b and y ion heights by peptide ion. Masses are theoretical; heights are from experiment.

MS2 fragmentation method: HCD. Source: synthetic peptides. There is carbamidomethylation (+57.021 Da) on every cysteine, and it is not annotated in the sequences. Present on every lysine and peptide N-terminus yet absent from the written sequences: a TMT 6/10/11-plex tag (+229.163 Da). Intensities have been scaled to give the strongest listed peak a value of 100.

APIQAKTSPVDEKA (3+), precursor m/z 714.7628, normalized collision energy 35
- 301.207;100 "b1"
- 398.260;5 "b2"
- 444.255;1 "y6++"
- 447.313;18 "y2"
- 511.344;9 "b3"
- 534.352;25 "b6++"
- 576.355;50 "y3"
- 584.876;19 "b7++"
- 628.392;34 "b8++"
- 639.403;10 "b4"
- 710.440;8 "b5"
- 716.924;9 "y9++"
- 726.453;8 "b10++"
- 752.443;9 "y10++"
- 783.966;37 "b11++"
- 790.451;4 "y5"
- 816.472;13 "y11++"
- 848.488;7 "b12++"
- 873.014;3 "y12++"
- 887.504;31 "y6"
- 921.540;64 "y13++"
- 974.536;13 "y7"
- 1075.583;13 "y8"

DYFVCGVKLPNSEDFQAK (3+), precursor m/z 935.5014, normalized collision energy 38
- 345.197;84 "b1"
- 376.276;66 "y1"
- 447.313;55 "y2"
- 508.260;43 "b2"
- 575.371;26 "y3"
- 632.822;4 "y9++"
- 655.329;56 "b3"
- 714.391;100 "b8++"
- 722.440;59 "y4"
- 754.397;34 "b4"
- 770.934;47 "b9++"
- 819.460;2 "b10++"
- 837.467;18 "y5"
- 867.993;11 "y11++"
- 876.481;7 "b11++"
- 914.428;14 "b5"
- 917.527;3 "y12++"
- 919.997;3 "b12++"
- 946.038;7 "y13++"
- 966.509;5 "y6"
- 971.449;19 "b6"
- 984.519;3 "b13++"
- 1026.053;9 "y14++"
- 1042.032;18 "b14++"
- 1053.541;11 "y7"
- 1070.518;18 "b7"
- 1075.588;4 "y15++"
- 1115.566;3 "b15++"
- 1149.122;4 "y16++"
- 1167.584;5 "y8"
- 1179.596;5 "b16++"
- 1215.114;1 "b17++"
- 1230.654;3 "y17++"
- 1264.637;50 "y9"
- 1377.721;9 "y10"
- 1427.776;5 "b8"
- 1540.860;3 "b9"

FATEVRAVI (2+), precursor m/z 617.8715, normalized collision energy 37
- 132.102;5 "y1"
- 231.170;13 "y2"
- 377.239;32 "b1"
- 448.276;21 "b2"
- 458.309;6 "y4"
- 467.271;62 "b6++"
- 502.790;22 "b7++"
- 549.323;22 "b3"
- 552.324;25 "b8++"
- 557.377;82 "y5"
- 678.366;100 "b4"
- 686.420;6 "y6"
- 777.434;19 "b5"
- 787.467;15 "y7"
- 858.504;29 "y8"

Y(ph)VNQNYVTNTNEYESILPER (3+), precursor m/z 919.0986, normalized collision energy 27
- 175.119;7 "y1"
- 401.214;100 "y3"
- 514.298;43 "y4"
- 572.268;6 "b2"
- 627.382;6 "y5"
- 686.311;6 "b3"
- 714.414;16 "y6"
- 814.370;10 "b4"
- 843.457;12 "y7"
- 928.413;26 "b5"
- 1006.520;14 "y8"
- 1091.476;25 "b6"
- 1135.563;7 "y9"
- 1190.544;43 "b7"
- 1249.606;11 "y10"
- 1350.654;8 "y11"
- 1464.697;7 "y12"
- 1565.744;16 "y13"
- 1664.813;5 "y14"

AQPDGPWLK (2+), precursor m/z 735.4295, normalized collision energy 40
- 301.207;100 "b1"
- 376.276;57 "y1"
- 429.266;68 "b2"
- 489.360;26 "y2"
- 641.346;30 "b4"
- 675.439;4 "y3"
- 698.367;9 "b5"
- 772.492;7 "y4"
- 795.420;2 "b6"
- 829.513;27 "y5"
- 944.540;2 "y6"
- 981.499;3 "b7"
- 1041.593;9 "y7"
- 1094.583;1 "b8"

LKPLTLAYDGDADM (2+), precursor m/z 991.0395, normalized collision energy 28
- 265.085;5 "y2"
- 343.254;5 "b1"
- 598.413;28 "b7++"
- 679.944;17 "b8++"
- 700.512;18 "b2"
- 737.458;68 "b9++"
- 765.968;8 "b10++"
- 786.261;7 "y7"
- 823.482;93 "b11++"
- 859.000;43 "b12++"
- 916.514;100 "b13++"
- 1011.697;5 "b5"
- 1124.781;6 "b6"
- 1195.818;10 "b7"
- 1358.881;7 "b8"
- 1473.908;5 "b9"

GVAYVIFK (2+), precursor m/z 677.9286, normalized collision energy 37
- 287.192;36 "b1"
- 376.276;55 "y1"
- 386.260;58 "b2"
- 457.297;67 "b3"
- 523.344;73 "y2"
- 620.361;98 "b4"
- 636.428;69 "y3"
- 719.429;100 "b5"
- 735.497;40 "y4"
- 832.513;58 "b6"
- 898.560;32 "y5"
- 969.597;35 "y6"
- 979.581;19 "b7"
- 1068.666;7 "y7"

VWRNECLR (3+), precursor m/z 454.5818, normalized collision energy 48
- 175.119;100 "y1"
- 288.203;23 "y2"
- 329.239;90 "b1"
- 336.213;17 "b3++"
- 393.235;14 "b4++"
- 448.234;26 "y3"
- 457.756;19 "b5++"
- 515.318;23 "b2"
- 517.253;7 "y7++"
- 577.276;18 "y4"
- 671.419;2 "b3"
- 691.319;23 "y5"

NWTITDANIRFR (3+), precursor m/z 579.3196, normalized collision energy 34
- 175.119;9 "y1"
- 296.190;2 "y4++"
- 322.187;4 "y2"
- 344.213;7 "b1"
- 353.211;2 "y5++"
- 388.730;100 "y6++"
- 446.243;1 "y7++"
- 478.288;1 "y3"
- 496.767;3 "y8++"
- 530.292;8 "b2"
- 553.309;3 "y9++"
- 591.373;1 "y4"
- 603.833;4 "y10++"
- 631.340;17 "b3"
- 696.873;6 "y11++"
- 705.415;1 "y5"
- 707.886;5 "b10++"
- 744.424;7 "b4"
- 776.453;3 "y6"
- 781.420;3 "b11++"
- 845.472;2 "b5"
- 891.480;1 "y7"
- 960.499;17 "b6"
- 992.527;2 "y8"
- 1031.536;1 "b7"

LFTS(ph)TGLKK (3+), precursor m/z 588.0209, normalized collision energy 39
- 343.254;100 "b1"
- 367.270;17 "y2++"
- 376.276;55 "y1"
- 423.812;11 "y3++"
- 452.323;25 "y4++"
- 490.323;40 "b2"
- 502.847;53 "y5++"
- 591.370;12 "b3"
- 903.639;5 "y4"

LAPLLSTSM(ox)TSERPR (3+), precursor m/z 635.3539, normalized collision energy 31
- 175.119;19 "y1"
- 214.640;88 "y3++"
- 272.172;37 "y2"
- 279.161;4 "y4++"
- 322.677;16 "y5++"
- 343.254;34 "b1"
- 373.201;11 "y6++"
- 414.291;65 "b2"
- 428.273;10 "y3"
- 446.719;4 "y7++"
- 490.235;7 "y8++"
- 540.759;7 "y9++"
- 584.275;8 "y10++"
- 624.428;100 "b4"
- 644.347;9 "y5"
- 737.512;47 "b5"
- 745.395;16 "y6"
- 745.885;31 "y13++"
- 781.404;30 "y14++"
- 816.945;23 "b13++"
- 824.544;27 "b6"
- 865.471;14 "b14++"
- 892.431;4 "y7"
- 925.592;9 "b7"
- 979.463;8 "y8"
- 1012.624;7 "b8"
- 1080.510;3 "y9"
- 1159.659;3 "b9"
- 1167.542;5 "y10"
- 1476.782;12 "b12"

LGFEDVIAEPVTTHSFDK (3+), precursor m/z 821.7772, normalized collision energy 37
- 343.254;12 "b1"
- 363.205;3 "y4++"
- 376.276;57 "y1"
- 400.276;7 "b2"
- 431.735;24 "y5++"
- 482.258;6 "y6++"
- 491.303;20 "y2"
- 532.782;9 "y7++"
- 547.344;11 "b3"
- 582.317;1 "y8++"
- 630.843;22 "y9++"
- 638.371;39 "y3"
- 676.387;11 "b4"
- 725.403;84 "y4"
- 730.883;1 "y11++"
- 787.425;2 "y12++"
- 791.414;100 "b5"
- 862.462;37 "y5"
- 890.482;89 "b6"
- 913.480;2 "b15++"
- 963.510;19 "y6"
- 1003.566;42 "b7"
- 1064.557;20 "y7"
- 1074.603;31 "b8"
- 1163.626;5 "y8"
- 1203.646;51 "b9"
- 1260.679;19 "y9"
- 1300.699;3 "b10"
- 1389.721;2 "y10"
- 1399.767;4 "b11"
- 1460.758;3 "y11"
- 1500.815;1 "b12"